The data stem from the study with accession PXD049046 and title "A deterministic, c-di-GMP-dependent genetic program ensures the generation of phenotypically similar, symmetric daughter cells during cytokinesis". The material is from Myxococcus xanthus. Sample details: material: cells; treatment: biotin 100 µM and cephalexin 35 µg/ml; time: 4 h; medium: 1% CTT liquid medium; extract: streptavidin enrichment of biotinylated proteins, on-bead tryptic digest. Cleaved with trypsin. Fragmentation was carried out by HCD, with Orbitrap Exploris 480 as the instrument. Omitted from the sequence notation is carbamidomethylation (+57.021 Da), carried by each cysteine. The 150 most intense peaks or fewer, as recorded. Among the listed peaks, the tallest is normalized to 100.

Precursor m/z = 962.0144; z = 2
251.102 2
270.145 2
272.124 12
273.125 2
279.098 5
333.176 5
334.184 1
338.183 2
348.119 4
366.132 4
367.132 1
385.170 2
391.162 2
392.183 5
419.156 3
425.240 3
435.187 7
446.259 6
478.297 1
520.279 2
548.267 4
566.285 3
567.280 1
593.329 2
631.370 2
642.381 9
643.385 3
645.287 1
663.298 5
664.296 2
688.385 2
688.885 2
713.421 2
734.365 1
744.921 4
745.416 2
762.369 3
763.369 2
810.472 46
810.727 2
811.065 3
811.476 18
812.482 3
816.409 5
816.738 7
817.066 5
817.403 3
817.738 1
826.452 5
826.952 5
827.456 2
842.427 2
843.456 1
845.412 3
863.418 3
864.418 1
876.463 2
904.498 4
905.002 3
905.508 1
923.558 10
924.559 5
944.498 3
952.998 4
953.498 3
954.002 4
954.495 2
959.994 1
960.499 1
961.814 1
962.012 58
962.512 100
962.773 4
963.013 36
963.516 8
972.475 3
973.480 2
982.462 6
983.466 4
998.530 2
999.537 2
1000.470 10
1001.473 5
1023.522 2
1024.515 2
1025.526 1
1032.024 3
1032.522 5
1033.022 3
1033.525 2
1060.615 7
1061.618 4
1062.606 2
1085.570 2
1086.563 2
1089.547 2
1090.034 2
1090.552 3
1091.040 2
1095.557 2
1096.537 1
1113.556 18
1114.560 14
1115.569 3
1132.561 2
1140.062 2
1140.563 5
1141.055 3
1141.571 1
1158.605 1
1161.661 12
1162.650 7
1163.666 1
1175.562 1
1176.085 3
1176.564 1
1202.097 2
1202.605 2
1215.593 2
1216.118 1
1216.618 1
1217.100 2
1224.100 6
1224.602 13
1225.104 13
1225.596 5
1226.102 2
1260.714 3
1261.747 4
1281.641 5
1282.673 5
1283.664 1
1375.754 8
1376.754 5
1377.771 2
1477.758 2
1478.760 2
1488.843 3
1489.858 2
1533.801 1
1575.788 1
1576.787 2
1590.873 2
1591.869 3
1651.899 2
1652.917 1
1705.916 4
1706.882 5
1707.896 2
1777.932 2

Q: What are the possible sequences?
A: DGVYLDVTHIPAPVLDAK (almost certain)

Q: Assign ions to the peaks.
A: 272.124 (b3), 273.125 (b3 iso1), 333.176 (y3), 338.183 (internal VTH), 392.183 (internal YLD), 425.240 (internal PVLD), 435.187 (b4), 446.259 (y4), 520.279 (a5), 548.267 (b5), 593.329 (internal PAPVLD), 642.381 (y6), 643.385 (y6 iso1), 645.287 (b6-H2O), 663.298 (b6), 664.296 (b6 iso1), 688.385 (y13++), 688.885 (y13++ iso1), 713.421 (y7), 744.921 (y14++), 745.416 (y14++ iso1), 762.369 (b7), 763.369 (b7 iso1), 810.472 (y8), 811.476 (y8 iso1), 812.482 (y8 iso2), 826.452 (y15++), 826.952 (y15++ iso1), 827.456 (y15++ iso2), 845.412 (b8-H2O), 863.418 (b8), 864.418 (b8 iso1), 904.498 (y17++), 905.002 (y17++ iso1), 905.508 (y17++ iso2), 923.558 (y9), 924.559 (y9 iso1), 952.998 (precursor-H2O++), 953.498 (precursor-H2O++ iso1), 954.002 (precursor-H2O++ iso2), 954.495 (precursor-H2O++ iso3), 962.012 (precursor++), 962.512 (precursor++ iso1), 963.013 (precursor++ iso2), 963.516 (precursor++ iso3), 972.475 (a9), 973.480 (a9 iso1), 982.462 (b9-H2O), 983.466 (b9-H2O iso1), 1000.470 (b9), 1001.473 (b9 iso1), 1060.615 (y10), 1061.618 (y10 iso1), 1095.557 (b10-H2O), 1113.556 (b10), 1114.560 (b10 iso1), 1115.569 (b10 iso2), 1161.661 (y11), 1260.714 (y12), 1281.641 (b12), 1375.754 (y13), 1376.754 (y13 iso1), 1477.758 (b14), 1478.760 (b14 iso1), 1488.843 (y14), 1489.858 (y14 iso1), 1590.873 (b15), 1591.869 (b15 iso1), 1651.899 (y15)

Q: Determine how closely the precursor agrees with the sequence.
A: That is an error of -0.4 ppm, since the calculated m/z is 962.0147.

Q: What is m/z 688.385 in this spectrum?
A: m/z 688.385 corresponds to y13++, i.e. the last 13 residues (DVTHIPAPVLDAK), charge 2+.

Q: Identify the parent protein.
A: succinate dehydrogenase (sdhA, A0A7Y4IDG7), residues 320 to 337.

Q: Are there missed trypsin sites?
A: No.